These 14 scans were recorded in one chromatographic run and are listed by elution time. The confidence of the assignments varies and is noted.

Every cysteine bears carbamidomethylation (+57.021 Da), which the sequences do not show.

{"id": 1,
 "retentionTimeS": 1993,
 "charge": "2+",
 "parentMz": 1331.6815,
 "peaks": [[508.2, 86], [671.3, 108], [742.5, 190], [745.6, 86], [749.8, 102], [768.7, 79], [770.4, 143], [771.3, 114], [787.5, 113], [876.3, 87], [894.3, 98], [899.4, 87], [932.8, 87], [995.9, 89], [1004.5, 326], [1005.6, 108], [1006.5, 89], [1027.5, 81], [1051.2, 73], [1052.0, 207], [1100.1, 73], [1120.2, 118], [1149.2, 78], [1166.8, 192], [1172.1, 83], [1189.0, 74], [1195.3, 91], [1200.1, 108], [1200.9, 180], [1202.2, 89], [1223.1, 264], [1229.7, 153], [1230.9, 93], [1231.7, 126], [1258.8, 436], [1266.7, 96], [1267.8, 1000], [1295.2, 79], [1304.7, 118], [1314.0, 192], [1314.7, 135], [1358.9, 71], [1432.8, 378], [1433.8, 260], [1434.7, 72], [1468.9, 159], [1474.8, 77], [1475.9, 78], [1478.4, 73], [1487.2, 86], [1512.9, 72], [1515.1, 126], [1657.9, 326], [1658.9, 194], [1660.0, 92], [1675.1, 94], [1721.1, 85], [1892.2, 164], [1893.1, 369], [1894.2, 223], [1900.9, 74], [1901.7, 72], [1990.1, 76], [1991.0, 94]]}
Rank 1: VYSGPEHPHTAQKPQPYAITQ[+0.9840]IAQ (prob. 55%) or VYSGPEHPHTAQKPQ[+0.9840]PYAITQIAQ (prob. 20%) or something unlisted (prob. 25%)
Annotated peaks (top candidate):
* 742.5 = a7
* 745.6 = y7
* 770.4 = b7
* 1004.5 = b9
* 1005.6 = y9
* 1166.8 = b21^2
* 1200.9 = y22^2
* 1223.1 = b22^2
* 1258.8 = b23^2
* 1304.7 = b12
* 1358.9 = y12
* 1432.8 = b13
* 1433.8 = b13 13C
* 1468.9 = y13-18
* 1512.9 = b14-17
* 1657.9 = b15
* 1658.9 = y15
* 1660.0 = y15 13C
* 1893.1 = y17
* 1894.2 = y17 13C
* 1900.9 = b17-17
* 1901.7 = b17-17 13C

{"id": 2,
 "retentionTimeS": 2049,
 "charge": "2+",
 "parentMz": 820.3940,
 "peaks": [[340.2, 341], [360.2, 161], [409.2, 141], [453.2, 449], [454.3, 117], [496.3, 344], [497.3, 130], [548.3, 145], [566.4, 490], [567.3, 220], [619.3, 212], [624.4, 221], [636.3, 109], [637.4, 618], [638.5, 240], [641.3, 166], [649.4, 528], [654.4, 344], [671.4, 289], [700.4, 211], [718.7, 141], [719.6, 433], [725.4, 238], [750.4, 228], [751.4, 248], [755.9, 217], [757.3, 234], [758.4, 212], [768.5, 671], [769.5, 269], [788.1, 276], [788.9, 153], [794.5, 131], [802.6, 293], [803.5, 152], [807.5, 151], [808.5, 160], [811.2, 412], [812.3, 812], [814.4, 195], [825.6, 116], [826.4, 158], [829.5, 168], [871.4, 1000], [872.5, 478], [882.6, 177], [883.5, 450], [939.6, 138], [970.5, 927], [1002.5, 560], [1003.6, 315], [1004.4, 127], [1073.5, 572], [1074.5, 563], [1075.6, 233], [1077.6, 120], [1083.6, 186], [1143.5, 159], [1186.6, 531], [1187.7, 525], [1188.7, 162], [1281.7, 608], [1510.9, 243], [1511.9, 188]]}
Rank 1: TTHILAMGGGGFSM[+15.9949]SR at M+1 (prob. 99%)
Monoisotopic mass: 1637.7654 Da | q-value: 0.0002
Annotated peaks:
* 340.2 = b3
* 409.2 = y3
* 453.2 = b4
* 454.3 = b4 13C
* 496.3 = y4
* 497.3 = y4 13C
* 548.3 = b5-18
* 566.4 = b5
* 567.3 = b5 13C
* 619.3 = b6-18
* 637.4 = b6
* 638.5 = b6 13C
* 700.4 = y6
* 750.4 = b7-18
* 757.3 = y7
* 768.5 = b7
* 769.5 = b7 13C
* 807.5 = b8-18
* 811.2 = prec-18^2
* 814.4 = y8
* 825.6 = b8
* 871.4 = y9
* 872.5 = y9 13C
* 882.6 = b9
* 939.6 = b10
* 1002.5 = y10
* 1003.6 = y10 13C
* 1073.5 = y11
* 1143.5 = b12
* 1186.6 = y12

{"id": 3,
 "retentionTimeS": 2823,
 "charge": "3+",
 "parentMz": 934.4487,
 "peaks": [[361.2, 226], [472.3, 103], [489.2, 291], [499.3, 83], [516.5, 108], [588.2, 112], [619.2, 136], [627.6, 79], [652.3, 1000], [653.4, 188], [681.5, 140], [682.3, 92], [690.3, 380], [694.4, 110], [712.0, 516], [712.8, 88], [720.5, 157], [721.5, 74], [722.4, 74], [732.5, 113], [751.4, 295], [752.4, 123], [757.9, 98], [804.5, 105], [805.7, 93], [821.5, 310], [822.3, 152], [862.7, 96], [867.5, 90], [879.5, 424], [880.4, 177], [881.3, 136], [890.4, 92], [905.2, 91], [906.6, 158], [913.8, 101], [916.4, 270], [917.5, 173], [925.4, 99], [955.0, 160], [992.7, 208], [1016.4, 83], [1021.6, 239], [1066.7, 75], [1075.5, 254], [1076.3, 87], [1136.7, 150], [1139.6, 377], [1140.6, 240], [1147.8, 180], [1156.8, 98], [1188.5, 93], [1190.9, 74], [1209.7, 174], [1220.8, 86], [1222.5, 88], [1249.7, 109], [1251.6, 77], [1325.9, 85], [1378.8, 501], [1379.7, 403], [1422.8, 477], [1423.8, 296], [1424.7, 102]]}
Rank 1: RSEVFTTAEDNQPSVM[+15.9949]IQVYQGER at M+1 (prob. 70%) or RSEVFTTAEDN[+0.9840]QPSVM[+15.9949]IQVYQGER (prob. 25%)
A deamidated peptide is hard to tell from a heavier isotope of the unmodified one.
Protein's organism: Cutibacterium granulosum
Annotated peaks (top candidate):
* 361.2 = y3
* 472.3 = b4
* 489.2 = y4
* 652.3 = y5
* 653.4 = y5 13C
* 690.3 = b12^2
* 712.0 = y12^2
* 720.5 = b6
* 721.5 = b6 13C
* 751.4 = y6
* 752.4 = y6 13C
* 821.5 = b7
* 822.3 = b7 13C
* 879.5 = y7
* 880.4 = y7 13C
* 890.4 = y15^2
* 905.2 = b16^2
* 955.0 = y16^2
* 992.7 = y8
* 1021.6 = b9
* 1139.6 = y9
* 1140.6 = y9 13C
* 1147.8 = b20-18^2
* 1156.8 = b20^2
* 1220.8 = b21^2
* 1325.9 = y11
* 1378.8 = b12
* 1379.7 = b12 13C
* 1422.8 = y12
* 1423.8 = y12 13C

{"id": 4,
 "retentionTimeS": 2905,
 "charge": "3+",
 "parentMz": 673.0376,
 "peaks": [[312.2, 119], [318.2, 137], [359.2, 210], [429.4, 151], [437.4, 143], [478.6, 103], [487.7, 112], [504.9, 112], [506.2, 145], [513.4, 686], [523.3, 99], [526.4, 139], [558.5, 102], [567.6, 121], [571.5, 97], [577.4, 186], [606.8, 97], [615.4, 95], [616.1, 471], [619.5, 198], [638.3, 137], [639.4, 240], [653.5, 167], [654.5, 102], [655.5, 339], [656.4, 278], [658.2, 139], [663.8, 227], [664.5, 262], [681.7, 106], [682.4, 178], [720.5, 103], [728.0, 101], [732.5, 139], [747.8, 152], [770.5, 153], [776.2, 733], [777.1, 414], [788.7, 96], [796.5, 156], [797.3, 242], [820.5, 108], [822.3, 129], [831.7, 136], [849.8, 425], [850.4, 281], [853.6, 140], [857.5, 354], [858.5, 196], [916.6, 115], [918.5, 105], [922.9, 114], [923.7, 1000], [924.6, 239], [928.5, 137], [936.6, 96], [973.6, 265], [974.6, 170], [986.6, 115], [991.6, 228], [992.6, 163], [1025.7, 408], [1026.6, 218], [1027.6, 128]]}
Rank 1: TPILHATVSAPASMIEHLK at M+1 (prob. 99%)
Monoisotopic mass: 2015.0874 Da | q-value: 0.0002 | Protein's organism: Cutibacterium granulosum
Annotated peaks:
* 312.2 = b3
* 513.4 = y9^2
* 526.4 = y4
* 639.4 = y5
* 728.0 = y14^2
* 770.5 = y6
* 796.5 = y15^2
* 857.5 = y7
* 858.5 = y7 13C
* 928.5 = y8
* 991.6 = b10
* 992.6 = b10 13C
* 1025.7 = y9
* 1026.6 = y9 13C

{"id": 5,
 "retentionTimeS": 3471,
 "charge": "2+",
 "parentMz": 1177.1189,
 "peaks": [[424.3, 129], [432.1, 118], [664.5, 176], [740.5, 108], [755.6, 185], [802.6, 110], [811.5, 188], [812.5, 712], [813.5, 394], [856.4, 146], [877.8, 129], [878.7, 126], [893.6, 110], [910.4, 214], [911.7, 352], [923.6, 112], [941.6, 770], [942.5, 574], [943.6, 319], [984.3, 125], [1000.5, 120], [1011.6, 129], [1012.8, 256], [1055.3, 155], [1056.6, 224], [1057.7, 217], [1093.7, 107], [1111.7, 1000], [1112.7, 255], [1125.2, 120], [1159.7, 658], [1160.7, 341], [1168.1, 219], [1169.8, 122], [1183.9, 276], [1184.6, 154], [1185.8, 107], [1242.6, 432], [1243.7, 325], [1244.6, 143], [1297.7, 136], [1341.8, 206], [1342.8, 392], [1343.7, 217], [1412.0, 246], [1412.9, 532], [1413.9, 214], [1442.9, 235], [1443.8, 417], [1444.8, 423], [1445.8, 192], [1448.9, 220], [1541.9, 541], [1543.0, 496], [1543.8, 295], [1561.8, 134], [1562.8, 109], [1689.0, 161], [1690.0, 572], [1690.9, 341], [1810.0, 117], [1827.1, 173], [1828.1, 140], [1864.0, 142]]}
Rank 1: LIGATAHFVTGDLDEGPIIEQR at M+1 (prob. 90%)
Monoisotopic mass: 2351.2121 Da | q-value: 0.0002 | Protein's organism: Cutibacterium granulosum
Annotated peaks:
* 664.5 = b7
* 755.6 = y6
* 811.5 = b8
* 812.5 = y7
* 813.5 = y7 13C
* 923.6 = y8-18
* 941.6 = y8
* 942.5 = y8 13C
* 1011.6 = b10
* 1056.6 = y9
* 1168.1 = prec-18^2
* 1169.8 = y10
* 1183.9 = b12
* 1341.8 = y12
* 1412.0 = b14
* 1442.9 = y13
* 1541.9 = y14
* 1543.0 = y14 13C
* 1689.0 = y15

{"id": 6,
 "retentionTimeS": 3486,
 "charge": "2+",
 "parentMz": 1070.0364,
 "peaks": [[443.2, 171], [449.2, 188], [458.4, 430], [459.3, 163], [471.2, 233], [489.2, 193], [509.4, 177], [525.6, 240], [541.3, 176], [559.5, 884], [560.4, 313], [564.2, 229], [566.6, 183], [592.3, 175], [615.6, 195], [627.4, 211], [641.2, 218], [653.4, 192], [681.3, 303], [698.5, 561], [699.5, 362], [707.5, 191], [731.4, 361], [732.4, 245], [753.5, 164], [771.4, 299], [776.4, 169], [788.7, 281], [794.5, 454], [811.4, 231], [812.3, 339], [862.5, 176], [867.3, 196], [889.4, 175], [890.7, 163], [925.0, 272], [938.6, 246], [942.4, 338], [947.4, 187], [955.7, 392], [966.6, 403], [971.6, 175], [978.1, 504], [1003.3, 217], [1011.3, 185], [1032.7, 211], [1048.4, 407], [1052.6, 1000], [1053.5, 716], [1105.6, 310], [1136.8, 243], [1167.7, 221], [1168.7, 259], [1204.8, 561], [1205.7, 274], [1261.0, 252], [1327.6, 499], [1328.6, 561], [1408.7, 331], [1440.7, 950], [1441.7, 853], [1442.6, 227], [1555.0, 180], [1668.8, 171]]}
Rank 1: ALASGANILCDSSM[+15.9949]TATGIIR at M+1 (prob. 55%) or ALASGAN[+0.9840]ILCDSSM[+15.9949]TATGIIR (prob. 40%)
A deamidated peptide is hard to tell from a heavier isotope of the unmodified one.
Protein's organism: Cutibacterium granulosum
Annotated peaks (top candidate):
* 443.2 = a6
* 458.4 = y4
* 459.3 = y4 13C
* 471.2 = b6
* 559.5 = y5
* 560.4 = y5 13C
* 698.5 = b8
* 731.4 = y7
* 794.5 = b9-17
* 811.4 = b9
* 942.4 = y18^2
* 971.6 = b10
* 1052.6 = y10
* 1053.5 = y10 13C
* 1167.7 = y11
* 1327.6 = y12
* 1440.7 = y13
* 1441.7 = y13 13C

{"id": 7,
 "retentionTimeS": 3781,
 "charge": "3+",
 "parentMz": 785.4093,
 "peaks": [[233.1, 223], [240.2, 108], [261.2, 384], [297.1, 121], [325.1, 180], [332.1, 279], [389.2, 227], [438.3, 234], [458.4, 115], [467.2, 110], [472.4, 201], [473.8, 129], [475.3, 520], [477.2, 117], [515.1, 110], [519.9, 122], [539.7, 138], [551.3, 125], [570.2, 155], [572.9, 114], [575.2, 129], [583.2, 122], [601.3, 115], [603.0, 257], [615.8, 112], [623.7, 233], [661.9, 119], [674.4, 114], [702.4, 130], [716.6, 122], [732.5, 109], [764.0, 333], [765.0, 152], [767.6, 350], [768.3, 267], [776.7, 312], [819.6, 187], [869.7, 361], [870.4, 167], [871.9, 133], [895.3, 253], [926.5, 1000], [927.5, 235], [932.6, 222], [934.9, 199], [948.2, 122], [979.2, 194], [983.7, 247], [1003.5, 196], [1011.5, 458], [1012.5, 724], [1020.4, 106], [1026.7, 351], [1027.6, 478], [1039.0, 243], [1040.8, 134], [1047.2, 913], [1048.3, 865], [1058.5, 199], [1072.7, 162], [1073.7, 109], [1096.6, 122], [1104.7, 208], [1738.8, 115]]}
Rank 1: M[+15.9949]LAGLLTGHWLPDRWDGTAVK at M+1 (prob. 99%)
Monoisotopic mass: 2352.2049 Da | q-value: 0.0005 | Protein's organism: Cutibacterium granulosum
Annotated peaks:
* 233.1 = a2
* 261.2 = b2
* 332.1 = b3
* 389.2 = b4
* 458.4 = y5-17
* 475.3 = y5
* 539.7 = b10-18^2
* 572.9 = y10^2
* 702.4 = b13-18^2
* 716.6 = b7
* 776.7 = y7
* 819.6 = y14^2
* 869.7 = y15^2
* 926.5 = y16^2
* 932.6 = y8
* 1011.5 = y18^2
* 1047.2 = y19^2
* 1096.6 = b10
* 1738.8 = y15

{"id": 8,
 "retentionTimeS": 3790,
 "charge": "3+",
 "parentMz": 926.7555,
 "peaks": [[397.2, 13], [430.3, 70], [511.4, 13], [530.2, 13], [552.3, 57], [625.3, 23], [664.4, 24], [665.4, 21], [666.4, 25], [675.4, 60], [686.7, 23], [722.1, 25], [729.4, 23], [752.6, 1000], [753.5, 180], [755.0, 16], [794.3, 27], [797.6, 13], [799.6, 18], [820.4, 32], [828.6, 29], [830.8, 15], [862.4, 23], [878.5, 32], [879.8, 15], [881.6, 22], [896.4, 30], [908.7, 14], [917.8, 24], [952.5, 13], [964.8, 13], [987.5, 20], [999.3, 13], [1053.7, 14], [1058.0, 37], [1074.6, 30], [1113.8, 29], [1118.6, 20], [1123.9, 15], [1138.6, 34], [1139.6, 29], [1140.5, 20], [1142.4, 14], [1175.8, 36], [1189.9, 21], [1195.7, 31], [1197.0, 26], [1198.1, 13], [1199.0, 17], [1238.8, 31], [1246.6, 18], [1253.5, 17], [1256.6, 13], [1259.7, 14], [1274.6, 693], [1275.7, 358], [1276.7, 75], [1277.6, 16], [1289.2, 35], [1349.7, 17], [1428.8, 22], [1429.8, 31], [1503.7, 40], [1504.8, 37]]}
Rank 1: SLADNYWHMGVPGPGGPCSEIYVDR at M+1 (prob. 99%)
Monoisotopic mass: 2776.2374 Da | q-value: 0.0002 | Protein's organism: Cutibacterium granulosum
Annotated peaks:
* 552.3 = y4
* 664.4 = b6
* 666.4 = y12-18^2
* 675.4 = y12^2
* 752.6 = y14^2
* 794.3 = y6
* 820.4 = b16^2
* 881.6 = y7
* 987.5 = b8
* 1138.6 = y9
* 1139.6 = y9 13C
* 1195.7 = y10
* 1274.6 = b11
* 1275.7 = b11 13C
* 1289.2 = y23^2
* 1349.7 = y12
* 1428.8 = b13
* 1503.7 = y14
* 1504.8 = y14 13C

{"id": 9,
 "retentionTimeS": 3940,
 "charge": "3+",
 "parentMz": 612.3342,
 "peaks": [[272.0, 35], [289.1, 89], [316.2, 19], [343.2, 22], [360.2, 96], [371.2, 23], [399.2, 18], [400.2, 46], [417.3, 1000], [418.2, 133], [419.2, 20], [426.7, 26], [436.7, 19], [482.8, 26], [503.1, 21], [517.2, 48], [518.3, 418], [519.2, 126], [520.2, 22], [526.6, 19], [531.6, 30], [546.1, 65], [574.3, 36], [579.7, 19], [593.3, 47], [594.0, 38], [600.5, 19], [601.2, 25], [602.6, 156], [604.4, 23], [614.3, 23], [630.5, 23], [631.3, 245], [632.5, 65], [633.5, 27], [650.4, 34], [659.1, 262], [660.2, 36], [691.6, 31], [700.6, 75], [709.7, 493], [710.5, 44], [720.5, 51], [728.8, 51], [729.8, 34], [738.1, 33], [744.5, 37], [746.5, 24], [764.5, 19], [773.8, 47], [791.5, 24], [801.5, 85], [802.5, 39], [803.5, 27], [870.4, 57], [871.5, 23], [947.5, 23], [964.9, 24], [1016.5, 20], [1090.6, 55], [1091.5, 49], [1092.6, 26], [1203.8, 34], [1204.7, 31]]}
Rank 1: QITGNLATAYGLITGANR at M+1 (prob. 98%)
Monoisotopic mass: 1832.9745 Da | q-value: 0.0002
Annotated peaks:
* 289.1 = y2
* 360.2 = y3
* 399.2 = y4-18
* 417.3 = y4
* 418.2 = y4 13C
* 426.7 = b9-18^2
* 482.8 = y9^2
* 518.3 = y5
* 519.2 = y5 13C
* 602.6 = b12^2
* 604.4 = y12^2
* 614.3 = y6-17
* 631.3 = y6
* 632.5 = y6 13C
* 659.1 = b13^2
* 709.7 = b14^2
* 744.5 = y7
* 746.5 = y15^2
* 801.5 = y8
* 802.5 = y8 13C
* 870.4 = b9
* 871.5 = b9 13C
* 947.5 = y9-17
* 1090.6 = b11

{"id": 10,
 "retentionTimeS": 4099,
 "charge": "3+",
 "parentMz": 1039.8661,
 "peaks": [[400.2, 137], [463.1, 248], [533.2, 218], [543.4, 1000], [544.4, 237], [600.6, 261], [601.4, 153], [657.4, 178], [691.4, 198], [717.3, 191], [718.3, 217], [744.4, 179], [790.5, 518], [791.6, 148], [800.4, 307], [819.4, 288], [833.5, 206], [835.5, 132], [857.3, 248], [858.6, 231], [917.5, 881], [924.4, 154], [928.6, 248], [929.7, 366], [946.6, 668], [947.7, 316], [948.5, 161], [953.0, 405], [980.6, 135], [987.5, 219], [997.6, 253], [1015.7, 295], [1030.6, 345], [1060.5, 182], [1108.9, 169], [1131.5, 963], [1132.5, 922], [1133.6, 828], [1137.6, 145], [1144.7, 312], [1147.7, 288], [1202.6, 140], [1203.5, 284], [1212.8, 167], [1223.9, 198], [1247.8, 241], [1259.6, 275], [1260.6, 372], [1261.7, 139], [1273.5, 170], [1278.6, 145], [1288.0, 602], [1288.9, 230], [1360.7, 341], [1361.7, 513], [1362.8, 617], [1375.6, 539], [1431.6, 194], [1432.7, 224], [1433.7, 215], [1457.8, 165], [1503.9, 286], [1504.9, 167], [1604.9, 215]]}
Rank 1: YREEIVPALQEEFHYTNPMLIPGLEK at M+1 (prob. 90%)
Monoisotopic mass: 3115.5689 Da | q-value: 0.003 | Protein's organism: Cutibacterium granulosum
Annotated peaks:
* 543.4 = y5
* 544.4 = y5 13C
* 600.6 = b10^2
* 691.4 = b5
* 744.4 = y19^3
* 790.5 = b6
* 791.6 = b6 13C
* 953.0 = b15^2
* 980.6 = y9-17
* 997.6 = y9
* 1060.5 = b17^2
* 1212.8 = y11
* 1278.6 = b21-18^2
* 1288.0 = b21^2
* 1375.6 = y12
* 1457.8 = b12
* 1604.9 = b13

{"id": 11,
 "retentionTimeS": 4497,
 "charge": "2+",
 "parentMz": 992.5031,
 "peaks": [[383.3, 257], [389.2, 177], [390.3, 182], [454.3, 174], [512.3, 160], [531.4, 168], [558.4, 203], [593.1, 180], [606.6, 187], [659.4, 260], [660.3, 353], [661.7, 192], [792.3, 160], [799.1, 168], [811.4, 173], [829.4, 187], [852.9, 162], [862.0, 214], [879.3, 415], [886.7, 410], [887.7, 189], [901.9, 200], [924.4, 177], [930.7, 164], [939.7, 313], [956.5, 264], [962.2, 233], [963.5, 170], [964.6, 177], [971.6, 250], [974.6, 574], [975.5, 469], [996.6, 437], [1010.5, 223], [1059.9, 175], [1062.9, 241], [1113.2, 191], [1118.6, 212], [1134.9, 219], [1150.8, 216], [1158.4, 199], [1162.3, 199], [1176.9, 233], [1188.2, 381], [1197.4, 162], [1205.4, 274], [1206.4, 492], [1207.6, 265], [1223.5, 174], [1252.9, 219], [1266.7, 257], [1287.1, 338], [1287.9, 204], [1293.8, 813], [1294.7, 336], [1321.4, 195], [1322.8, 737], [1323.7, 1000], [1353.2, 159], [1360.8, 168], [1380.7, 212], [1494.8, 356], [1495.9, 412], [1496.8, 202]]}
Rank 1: LFEVGDPATDMYLVVEGK at M+1 (prob. 55%) or something unlisted (prob. 45%)
Annotated peaks:
* 390.3 = b3
* 531.4 = y5
* 811.4 = b8-18
* 829.4 = b8
* 862.0 = y16^2
* 1158.4 = b11-18
* 1322.8 = y12
* 1494.8 = y14
* 1495.9 = y14 13C

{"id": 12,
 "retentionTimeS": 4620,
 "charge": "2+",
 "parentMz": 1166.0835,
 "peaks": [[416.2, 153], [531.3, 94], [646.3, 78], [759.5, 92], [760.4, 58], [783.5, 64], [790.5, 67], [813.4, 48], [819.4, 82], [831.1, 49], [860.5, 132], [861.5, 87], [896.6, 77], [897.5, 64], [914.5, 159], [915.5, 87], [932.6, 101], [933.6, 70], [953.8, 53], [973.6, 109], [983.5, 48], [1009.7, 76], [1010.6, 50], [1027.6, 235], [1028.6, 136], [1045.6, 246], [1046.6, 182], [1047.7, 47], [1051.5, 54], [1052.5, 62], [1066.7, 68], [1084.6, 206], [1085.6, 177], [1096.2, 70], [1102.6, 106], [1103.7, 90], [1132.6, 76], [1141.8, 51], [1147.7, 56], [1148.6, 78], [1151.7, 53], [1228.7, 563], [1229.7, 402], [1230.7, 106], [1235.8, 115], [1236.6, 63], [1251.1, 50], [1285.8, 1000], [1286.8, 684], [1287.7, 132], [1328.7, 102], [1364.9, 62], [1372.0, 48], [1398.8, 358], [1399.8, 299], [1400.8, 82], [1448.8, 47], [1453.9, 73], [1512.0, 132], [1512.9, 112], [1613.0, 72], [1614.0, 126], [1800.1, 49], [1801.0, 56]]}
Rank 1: TSDLDWTILGPGTLTLDDPSGR at M+1 (prob. 99%)
Monoisotopic mass: 2329.1438 Da | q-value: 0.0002
Annotated peaks:
* 416.2 = y4
* 531.3 = y5
* 646.3 = y6
* 759.5 = y7
* 760.4 = y7 13C
* 819.4 = b7
* 860.5 = y8
* 861.5 = y8 13C
* 914.5 = b8-18
* 915.5 = b8-18 13C
* 932.6 = b8
* 933.6 = b8 13C
* 973.6 = y9
* 1027.6 = b9-18
* 1028.6 = b9-18 13C
* 1045.6 = b9
* 1046.6 = b9 13C
* 1084.6 = b10-18
* 1085.6 = b10-18 13C
* 1102.6 = b10
* 1103.7 = b10 13C
* 1228.7 = y12
* 1229.7 = y12 13C
* 1285.8 = y13
* 1286.8 = y13 13C
* 1398.8 = y14
* 1399.8 = y14 13C
* 1453.9 = b14-17
* 1512.0 = y15
* 1512.9 = y15 13C
* 1613.0 = y16
* 1800.1 = b17
* 1801.0 = b17 13C

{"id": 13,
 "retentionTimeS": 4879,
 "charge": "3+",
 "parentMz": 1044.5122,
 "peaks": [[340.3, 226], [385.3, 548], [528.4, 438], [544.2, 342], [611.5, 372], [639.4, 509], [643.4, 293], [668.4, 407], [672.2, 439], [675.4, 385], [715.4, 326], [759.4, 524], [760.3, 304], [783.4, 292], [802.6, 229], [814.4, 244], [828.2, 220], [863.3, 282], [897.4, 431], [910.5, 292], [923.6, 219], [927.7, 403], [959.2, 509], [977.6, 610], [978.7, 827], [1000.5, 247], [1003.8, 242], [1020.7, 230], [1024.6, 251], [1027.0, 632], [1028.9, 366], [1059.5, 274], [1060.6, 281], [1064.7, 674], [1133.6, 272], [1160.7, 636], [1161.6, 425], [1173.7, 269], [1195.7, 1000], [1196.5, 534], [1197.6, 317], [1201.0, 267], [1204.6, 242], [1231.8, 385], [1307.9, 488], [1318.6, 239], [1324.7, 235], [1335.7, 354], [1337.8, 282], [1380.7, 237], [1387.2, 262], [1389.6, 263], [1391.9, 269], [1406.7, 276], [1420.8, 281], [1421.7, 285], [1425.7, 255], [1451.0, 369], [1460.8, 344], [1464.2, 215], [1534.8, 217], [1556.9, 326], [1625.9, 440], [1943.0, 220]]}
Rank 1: IDALTFDFPIMAAPMDSVMSPSTVIEFGK at M+1 (prob. 90%)
Monoisotopic mass: 3129.5113 Da | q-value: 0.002
Annotated peaks:
* 643.4 = b6-18
* 814.4 = y15^2
* 863.3 = y16^2
* 923.6 = b8
* 977.6 = y9
* 1020.7 = b9
* 1064.7 = y10
* 1133.6 = b10
* 1160.7 = b22-18^2
* 1195.7 = y11
* 1335.7 = b12
* 1406.7 = b13
* 1464.2 = b27^2

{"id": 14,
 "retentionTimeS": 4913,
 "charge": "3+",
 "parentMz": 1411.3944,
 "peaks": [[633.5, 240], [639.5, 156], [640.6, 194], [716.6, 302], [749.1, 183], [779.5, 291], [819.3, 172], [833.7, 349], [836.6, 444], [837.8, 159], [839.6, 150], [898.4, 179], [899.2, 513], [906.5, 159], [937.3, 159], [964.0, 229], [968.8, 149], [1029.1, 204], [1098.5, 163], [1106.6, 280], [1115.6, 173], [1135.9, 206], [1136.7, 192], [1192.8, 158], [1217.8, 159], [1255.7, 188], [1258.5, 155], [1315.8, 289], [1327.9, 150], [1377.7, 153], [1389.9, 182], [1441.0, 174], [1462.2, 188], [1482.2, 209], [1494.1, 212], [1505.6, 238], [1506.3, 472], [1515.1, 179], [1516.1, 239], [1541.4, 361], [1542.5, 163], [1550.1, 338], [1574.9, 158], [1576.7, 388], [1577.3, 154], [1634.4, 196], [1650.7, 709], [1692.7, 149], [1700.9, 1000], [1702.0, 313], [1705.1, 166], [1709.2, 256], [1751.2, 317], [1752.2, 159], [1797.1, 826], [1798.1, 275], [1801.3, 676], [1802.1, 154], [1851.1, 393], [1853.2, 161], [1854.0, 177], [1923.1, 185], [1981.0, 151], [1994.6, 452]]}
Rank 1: VFGNDVTVTFAAEAGQLELNVMEPALAQ[+0.9840]SLFESIHLLTR (prob. 80%) or something unlisted (prob. 20%)
Annotated peaks:
* 639.5 = y5
* 839.6 = y7
* 899.2 = y16^2
* 968.8 = y8
* 1029.1 = y18^2
* 1115.6 = y9
* 1135.9 = y20^2
* 1315.8 = y11
* 1377.7 = y24^2
* 1494.1 = b29-18^2
* 1516.1 = y13
* 1541.4 = y28^2
* 1576.7 = y29^2
* 1650.7 = y30^2
* 1700.9 = y31^2
* 1797.1 = y16
* 1798.1 = y16 13C
* 1801.3 = y33^2

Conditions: The sample was sourced from Cutibacterium granulosum DSM 20700. The digest was prepared with trypsin. Fragment spectra were generated by CID and measured on Orbitrap Fusion Lumos. Fragment tolerance: 0.5 m/z.